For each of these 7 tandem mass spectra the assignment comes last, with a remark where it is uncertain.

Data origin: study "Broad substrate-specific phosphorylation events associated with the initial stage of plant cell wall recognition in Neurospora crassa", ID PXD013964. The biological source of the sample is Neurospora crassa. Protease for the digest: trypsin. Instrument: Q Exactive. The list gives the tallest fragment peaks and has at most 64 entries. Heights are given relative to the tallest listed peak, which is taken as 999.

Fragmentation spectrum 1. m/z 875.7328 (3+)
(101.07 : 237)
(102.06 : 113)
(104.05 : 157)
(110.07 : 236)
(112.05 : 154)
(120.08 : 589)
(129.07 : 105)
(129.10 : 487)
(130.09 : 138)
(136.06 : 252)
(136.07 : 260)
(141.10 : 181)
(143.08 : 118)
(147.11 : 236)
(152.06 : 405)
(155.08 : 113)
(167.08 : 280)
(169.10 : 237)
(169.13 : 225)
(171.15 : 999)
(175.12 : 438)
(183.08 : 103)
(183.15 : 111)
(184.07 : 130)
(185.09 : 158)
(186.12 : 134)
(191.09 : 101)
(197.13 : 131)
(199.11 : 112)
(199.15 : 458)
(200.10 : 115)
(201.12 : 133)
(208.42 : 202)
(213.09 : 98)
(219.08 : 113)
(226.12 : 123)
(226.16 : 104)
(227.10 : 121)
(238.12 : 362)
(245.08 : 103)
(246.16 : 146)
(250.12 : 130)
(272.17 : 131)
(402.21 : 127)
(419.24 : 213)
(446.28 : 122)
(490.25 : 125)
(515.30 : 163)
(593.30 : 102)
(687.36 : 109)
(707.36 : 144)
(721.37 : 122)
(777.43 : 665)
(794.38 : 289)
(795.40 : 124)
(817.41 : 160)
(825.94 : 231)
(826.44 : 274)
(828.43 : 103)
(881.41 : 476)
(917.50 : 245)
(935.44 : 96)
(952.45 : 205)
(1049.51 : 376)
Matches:
1. VVETANQHLSAMQS[Phospho]PASSNSSPFR: 0.60
2. VVETANQHLS[Phospho]AMQSPASSNSSPFR: 0.20
3. VVET[Phospho]ANQHLSAMQSPASSNSSPFR: 0.10
Protein's organism: Neurospora crassa
Fragment matches under the best match:
y1+: 175.12
y3+: 419.24
y5+: 593.30
y6+: 707.36
y7+: 794.38
y8+: 881.41
y9+: 952.45
y10+: 1049.51
b2+: 199.15
y3-NH3+: 402.21
y9-NH3+: 935.44
a2+: 171.15
immonium Q: 101.07
immonium E: 102.06
immonium M: 104.05
immonium H: 110.07
immonium F: 120.08

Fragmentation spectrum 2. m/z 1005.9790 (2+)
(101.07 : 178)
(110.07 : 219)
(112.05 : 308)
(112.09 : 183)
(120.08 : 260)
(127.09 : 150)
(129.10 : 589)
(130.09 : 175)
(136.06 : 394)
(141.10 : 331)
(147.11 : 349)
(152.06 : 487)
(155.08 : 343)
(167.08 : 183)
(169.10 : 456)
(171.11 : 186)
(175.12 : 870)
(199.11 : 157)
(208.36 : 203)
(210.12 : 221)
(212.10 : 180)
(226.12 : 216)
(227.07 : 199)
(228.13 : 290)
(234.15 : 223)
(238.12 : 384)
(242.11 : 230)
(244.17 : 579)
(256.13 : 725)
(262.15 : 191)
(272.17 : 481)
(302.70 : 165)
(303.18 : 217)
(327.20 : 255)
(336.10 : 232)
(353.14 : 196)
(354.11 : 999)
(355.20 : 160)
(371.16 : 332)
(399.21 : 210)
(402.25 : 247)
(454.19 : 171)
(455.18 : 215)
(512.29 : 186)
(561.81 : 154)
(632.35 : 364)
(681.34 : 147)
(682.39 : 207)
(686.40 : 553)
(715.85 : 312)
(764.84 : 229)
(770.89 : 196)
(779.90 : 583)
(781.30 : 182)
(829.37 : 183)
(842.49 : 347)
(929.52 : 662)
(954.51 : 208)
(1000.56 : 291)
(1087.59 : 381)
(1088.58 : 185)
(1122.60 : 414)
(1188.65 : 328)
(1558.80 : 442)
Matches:
1. S[Phospho]SVVPGSETSASGVGNLVQR: 0.65
2. SS[Phospho]VVPGSETSASGVGNLVQR: 0.35
Protein's organism: Neurospora crassa
Fragment matches under the best match:
y1+: 175.12
y2+: 303.18
y3+: 402.25
y6+: 686.40
y8+: 842.49
y9+: 929.52
y10+: 1000.56
y11+: 1087.59
y12+: 1188.65
y16+: 1558.80
y16++: 779.90
b3+: 354.11
y16-H2O++: 770.89
b3-H3PO4+: 256.13
b3-H2O+: 336.10
b4-H3PO4+: 355.20
internal-PGS: 242.11
internal-NLV: 327.20
internal-PGSE: 371.16
immonium Q: 101.07
immonium R-NH3: 112.09

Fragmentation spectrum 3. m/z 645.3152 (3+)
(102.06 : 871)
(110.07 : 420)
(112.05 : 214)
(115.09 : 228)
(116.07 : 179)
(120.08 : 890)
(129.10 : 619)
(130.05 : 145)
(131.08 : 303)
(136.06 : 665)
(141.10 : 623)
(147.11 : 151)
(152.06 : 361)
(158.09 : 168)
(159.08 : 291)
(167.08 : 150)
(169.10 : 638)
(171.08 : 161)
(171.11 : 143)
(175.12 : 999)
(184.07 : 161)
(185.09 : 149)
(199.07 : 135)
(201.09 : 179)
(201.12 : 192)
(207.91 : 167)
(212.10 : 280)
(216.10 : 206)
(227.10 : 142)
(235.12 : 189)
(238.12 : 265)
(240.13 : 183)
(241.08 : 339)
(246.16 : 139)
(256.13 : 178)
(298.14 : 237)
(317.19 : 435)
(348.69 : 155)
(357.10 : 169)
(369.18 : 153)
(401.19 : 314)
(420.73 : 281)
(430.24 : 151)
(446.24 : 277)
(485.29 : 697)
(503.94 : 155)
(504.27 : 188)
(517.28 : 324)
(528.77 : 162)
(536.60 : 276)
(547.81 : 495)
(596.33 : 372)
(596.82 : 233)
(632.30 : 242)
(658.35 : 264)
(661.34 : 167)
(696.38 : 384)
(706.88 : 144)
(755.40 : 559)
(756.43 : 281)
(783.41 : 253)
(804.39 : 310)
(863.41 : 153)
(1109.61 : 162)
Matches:
1. ASPAPPHS[Phospho]PTKSPNPAAAR: 0.95
Molecular formula: C80H129N26O28P
Calculated mass: 1932.9207 Da
Mass error: +1.6 ppm
Protein's organism: Neurospora crassa
Fragment matches:
y1+: 175.12
y2+: 246.16
y3+: 317.19
y5+: 485.29
y7+: 696.38
y7++: 348.69
y8+: 783.41
y11+: 1109.61
y15++: 804.39
b2+: 159.08
b3+: 256.13
y1-NH3+: 158.09
y13-H3PO4++: 658.35
y14-H3PO4++: 706.88
y15-H3PO4++: 755.40
b3-H2O+: 238.12
a2+: 131.08
internal-PAA: 240.13
immonium H: 110.07

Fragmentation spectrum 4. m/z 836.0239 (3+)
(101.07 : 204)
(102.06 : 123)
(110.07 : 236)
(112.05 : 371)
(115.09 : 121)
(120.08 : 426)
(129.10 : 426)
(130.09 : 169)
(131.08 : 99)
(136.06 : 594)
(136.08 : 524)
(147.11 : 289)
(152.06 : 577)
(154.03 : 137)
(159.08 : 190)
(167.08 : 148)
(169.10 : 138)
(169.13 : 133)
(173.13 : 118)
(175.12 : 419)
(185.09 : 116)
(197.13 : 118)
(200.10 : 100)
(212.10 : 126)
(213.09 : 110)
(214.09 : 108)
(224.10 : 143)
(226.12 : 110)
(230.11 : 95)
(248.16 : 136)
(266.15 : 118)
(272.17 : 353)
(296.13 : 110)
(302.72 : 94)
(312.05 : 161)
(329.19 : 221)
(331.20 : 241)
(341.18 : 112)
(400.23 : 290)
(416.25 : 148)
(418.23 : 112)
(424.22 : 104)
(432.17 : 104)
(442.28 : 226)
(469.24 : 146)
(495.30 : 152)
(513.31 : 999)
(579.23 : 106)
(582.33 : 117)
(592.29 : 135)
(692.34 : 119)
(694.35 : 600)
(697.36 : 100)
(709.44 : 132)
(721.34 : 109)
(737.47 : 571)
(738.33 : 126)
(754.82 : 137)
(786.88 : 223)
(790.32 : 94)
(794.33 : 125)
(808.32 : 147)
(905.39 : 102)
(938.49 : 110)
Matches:
1. AST[Phospho]PDKQPPSSFM[Oxidation]LENS[Phospho]PPATK: 0.70
2. AST[Phospho]PDKQPPSS[Phospho]FM[Oxidation]LENSPPATK: 0.05
Fragment matches under the best match:
y1+: 147.11
y2+: 248.16
y4+: 416.25
y5+: 513.31
b2+: 159.08
b7+: 808.32
y1-H2O+: 129.10
y1-NH3+: 130.09
y5-H2O+: 495.30
y6-H3PO4+: 582.33
y9-H3PO4+: 938.49
b7-H2O+: 790.32
a2+: 131.08
internal-PPA: 266.15
internal-PDK: 341.18
internal-PDKQ: 469.24
immonium Q: 101.07
immonium E: 102.06
immonium F: 120.08

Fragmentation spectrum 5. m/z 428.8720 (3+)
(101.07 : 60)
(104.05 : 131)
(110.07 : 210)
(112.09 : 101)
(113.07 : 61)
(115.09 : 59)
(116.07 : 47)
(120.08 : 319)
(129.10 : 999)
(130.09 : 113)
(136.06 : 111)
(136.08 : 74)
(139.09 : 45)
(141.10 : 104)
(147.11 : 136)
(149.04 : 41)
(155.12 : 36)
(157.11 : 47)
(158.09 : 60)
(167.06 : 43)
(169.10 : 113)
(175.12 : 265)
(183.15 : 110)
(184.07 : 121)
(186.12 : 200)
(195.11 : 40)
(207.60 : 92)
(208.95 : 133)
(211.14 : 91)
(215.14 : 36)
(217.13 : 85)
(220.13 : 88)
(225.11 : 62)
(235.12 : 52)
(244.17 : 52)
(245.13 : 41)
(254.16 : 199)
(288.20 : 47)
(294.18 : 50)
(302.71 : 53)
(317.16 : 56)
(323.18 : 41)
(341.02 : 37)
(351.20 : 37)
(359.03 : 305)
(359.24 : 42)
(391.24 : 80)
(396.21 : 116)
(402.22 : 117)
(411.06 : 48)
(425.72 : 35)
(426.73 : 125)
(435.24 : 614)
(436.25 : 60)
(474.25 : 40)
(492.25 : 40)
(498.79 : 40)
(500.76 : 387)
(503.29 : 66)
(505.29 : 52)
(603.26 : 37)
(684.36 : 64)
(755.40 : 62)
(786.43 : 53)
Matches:
1. RRGS[Phospho]MNGSALR: 0.85
Molecular formula: C46H86N21O18PS
Calculated mass: 1283.5918 Da
Mass error: +1.8 ppm
Protein's organism: Neurospora crassa
Fragment matches:
y1+: 175.12
y2+: 288.20
y3+: 359.24
y5+: 503.29
b2++: 157.11
y1-NH3+: 158.09
b4-H3PO4++: 220.13
parent-H3PO4+++: 396.21
immonium M: 104.05
immonium R-NH3: 112.09

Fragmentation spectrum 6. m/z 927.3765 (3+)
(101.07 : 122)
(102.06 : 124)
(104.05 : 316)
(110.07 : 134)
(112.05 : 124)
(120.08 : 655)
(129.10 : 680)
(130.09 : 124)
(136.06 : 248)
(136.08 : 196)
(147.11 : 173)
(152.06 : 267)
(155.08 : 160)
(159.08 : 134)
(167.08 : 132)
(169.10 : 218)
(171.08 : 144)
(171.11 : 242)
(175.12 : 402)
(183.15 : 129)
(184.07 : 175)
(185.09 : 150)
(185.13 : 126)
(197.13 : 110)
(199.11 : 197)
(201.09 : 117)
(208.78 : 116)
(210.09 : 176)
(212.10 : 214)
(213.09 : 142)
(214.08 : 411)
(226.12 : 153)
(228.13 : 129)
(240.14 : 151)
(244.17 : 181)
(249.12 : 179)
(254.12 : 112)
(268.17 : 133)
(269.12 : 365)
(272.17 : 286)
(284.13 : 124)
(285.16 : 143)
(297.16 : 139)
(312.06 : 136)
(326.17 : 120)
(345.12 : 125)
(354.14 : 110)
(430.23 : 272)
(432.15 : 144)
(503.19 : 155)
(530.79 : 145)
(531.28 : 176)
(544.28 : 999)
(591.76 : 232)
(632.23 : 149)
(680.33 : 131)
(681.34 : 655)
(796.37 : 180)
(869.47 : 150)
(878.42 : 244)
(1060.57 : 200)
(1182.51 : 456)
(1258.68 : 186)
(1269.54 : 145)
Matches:
1. SGS[Phospho]MSAELTFMSTTSPSSDDHPGTNR: 0.25
2. S[Phospho]GSMSAELTFMSTTSPSSDDHPGTNR: 0.20
3. SGSMSAELTFMS[Phospho]TTSPSSDDHPGTNR: 0.15
4. SGSMSAELTFMSTTS[Phospho]PSSDDHPGTNR: 0.10
Fragment matches under the best match:
y1+: 175.12
y5+: 544.28
y6+: 681.34
y7+: 796.37
y11+: 1182.51
y11++: 591.76
y12+: 1269.54
b3+: 312.06
b3-H3PO4+: 214.08
b4-H3PO4+: 345.12
b5-H3PO4+: 432.15
b6-H3PO4+: 503.19
b7-H3PO4+: 632.23
immonium E: 102.06
immonium M: 104.05
immonium H: 110.07
immonium F: 120.08

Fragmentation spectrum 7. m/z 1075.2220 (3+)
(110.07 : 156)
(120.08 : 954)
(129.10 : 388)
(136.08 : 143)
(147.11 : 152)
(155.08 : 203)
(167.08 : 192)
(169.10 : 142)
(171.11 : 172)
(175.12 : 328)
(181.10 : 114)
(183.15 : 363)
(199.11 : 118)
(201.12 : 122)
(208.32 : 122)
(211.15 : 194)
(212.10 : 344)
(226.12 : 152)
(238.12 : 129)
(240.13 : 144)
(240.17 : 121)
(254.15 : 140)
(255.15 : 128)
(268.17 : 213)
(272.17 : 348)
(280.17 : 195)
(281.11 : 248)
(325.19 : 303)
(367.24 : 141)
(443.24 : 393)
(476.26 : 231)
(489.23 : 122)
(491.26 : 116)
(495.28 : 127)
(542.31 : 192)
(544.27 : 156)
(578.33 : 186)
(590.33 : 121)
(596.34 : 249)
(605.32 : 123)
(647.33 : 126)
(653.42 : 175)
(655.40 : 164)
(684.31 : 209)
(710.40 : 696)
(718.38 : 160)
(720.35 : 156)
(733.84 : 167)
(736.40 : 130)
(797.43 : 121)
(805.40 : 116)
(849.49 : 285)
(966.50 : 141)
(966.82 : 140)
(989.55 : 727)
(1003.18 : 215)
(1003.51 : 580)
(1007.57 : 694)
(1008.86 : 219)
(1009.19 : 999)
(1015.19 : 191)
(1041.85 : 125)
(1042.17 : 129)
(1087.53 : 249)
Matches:
1. VATPNISALPLSPGSPGIVT[Phospho]AIPLS[Phospho]PAVGNPR: 0.50
2. VAT[Phospho]PNISALPLSPGS[Phospho]PGIVTAIPLSPAVGNPR: 0.05
3. VAT[Phospho]PNISALPLS[Phospho]PGSPGIVTAIPLSPAVGNPR: 0.05
4. VATPNIS[Phospho]ALPLSPGS[Phospho]PGIVTAIPLSPAVGNPR: 0.05
Fragment matches under the best match:
y1+: 175.12
y2+: 272.17
y4+: 443.24
y7+: 710.40
y10+: 1087.53
y10++: 544.27
b2+: 171.11
b6+: 596.34
y2-NH3+: 255.15
y10-H3PO4+: 989.55
y10-H3PO4++: 495.28
b3-H2O+: 254.15
b6-H2O+: 578.33
b8-H2O+: 736.40
b9-H2O+: 849.49
internal-PGI: 268.17
internal-PNI: 325.19
internal-PGIV: 367.24